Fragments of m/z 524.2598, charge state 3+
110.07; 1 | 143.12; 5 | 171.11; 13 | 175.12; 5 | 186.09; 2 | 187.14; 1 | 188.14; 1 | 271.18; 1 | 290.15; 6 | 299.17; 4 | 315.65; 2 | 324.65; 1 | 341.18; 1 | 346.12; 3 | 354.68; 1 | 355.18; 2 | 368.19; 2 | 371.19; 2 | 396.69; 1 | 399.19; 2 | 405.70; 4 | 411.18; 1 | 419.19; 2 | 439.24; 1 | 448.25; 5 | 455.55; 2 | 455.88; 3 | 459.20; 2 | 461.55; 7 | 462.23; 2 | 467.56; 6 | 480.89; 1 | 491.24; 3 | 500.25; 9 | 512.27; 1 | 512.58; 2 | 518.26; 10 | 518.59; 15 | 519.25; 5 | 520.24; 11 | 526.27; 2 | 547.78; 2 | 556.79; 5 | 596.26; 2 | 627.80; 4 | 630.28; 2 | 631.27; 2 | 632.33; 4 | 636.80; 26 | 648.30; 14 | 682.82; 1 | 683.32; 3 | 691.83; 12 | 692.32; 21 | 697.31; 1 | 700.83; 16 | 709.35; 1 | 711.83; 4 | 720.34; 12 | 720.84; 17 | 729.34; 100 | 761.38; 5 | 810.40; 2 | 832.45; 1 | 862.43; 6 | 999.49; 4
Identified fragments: y1 at 175.12, y2 at 290.15, y3 at 419.19, y4 at 520.24, y5 at 648.30, y5++ at 324.65, y6 at 761.38, y7 at 862.43, y8 at 999.49, y8++ at 500.25, y9++ at 556.79, y10++ at 636.80, y11++ at 700.83, y11+++ at 467.56, y12++ at 729.34, b2 at 171.11, b3 at 299.17, b4 at 459.20, b6 at 709.35, b6++ at 355.18, b7 at 810.40, b7++ at 405.70, b9++ at 526.27, y5-H2O at 630.28, y5-NH3 at 631.27, y5-H2O++ at 315.65, y8-H2O++ at 491.24, y9-H2O++ at 547.78, y10-H2O++ at 627.80, y11-H2O++ at 691.83, y12-H2O++ at 720.34, y12-NH3++ at 720.84, b6-NH3 at 692.32, b7-H2O++ at 396.69, a2 at 143.12, a3 at 271.18, precursor-H2O+++ at 518.26, precursor-NH3+++ at 518.59, int. GQ at 186.09, int. GQC[+57.0215] at 346.12, int. C[+57.0215]LH at 411.18, H immonium at 110.07
Matches:
#1 LGQC[+57.0215]LHTIQTEDR, 99%
Modified residues: carbamidomethylation on C4
Molecular formula: C64H107N21O23S
Error: +0.4 ppm
Backbone bonds with an ion: 12 of 12

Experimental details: Sample conditions: run type: standard. Fragmentation by HCD. The peptides are synthetic standards.